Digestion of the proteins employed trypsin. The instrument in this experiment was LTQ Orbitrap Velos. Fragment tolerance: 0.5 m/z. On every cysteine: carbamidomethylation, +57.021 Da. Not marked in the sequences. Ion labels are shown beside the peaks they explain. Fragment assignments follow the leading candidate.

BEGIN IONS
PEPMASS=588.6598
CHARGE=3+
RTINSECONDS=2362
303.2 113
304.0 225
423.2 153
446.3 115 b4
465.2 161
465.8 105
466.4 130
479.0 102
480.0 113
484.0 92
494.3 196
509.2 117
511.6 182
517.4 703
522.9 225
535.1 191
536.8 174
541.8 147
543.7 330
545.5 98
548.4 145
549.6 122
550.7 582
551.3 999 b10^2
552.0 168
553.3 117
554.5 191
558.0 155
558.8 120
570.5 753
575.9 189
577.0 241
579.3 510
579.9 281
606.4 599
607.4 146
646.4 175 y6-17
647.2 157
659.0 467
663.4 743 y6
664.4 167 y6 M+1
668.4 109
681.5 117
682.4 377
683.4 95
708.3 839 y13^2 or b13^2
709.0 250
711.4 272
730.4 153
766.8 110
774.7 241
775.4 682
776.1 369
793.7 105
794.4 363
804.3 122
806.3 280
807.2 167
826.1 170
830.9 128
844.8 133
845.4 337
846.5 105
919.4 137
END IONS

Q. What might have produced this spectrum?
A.
1. YGKPILASRDARSSSR (probable, 95%)

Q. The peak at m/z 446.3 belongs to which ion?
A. The peak at m/z 446.3 is b4: the first 4 residues (YGKP), charge 1+.

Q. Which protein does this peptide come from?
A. TATA-binding protein-associated factor 172 (BTAF1, O14981), residues 1465 to 1480.

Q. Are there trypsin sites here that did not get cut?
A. 2 (after R9 and R12).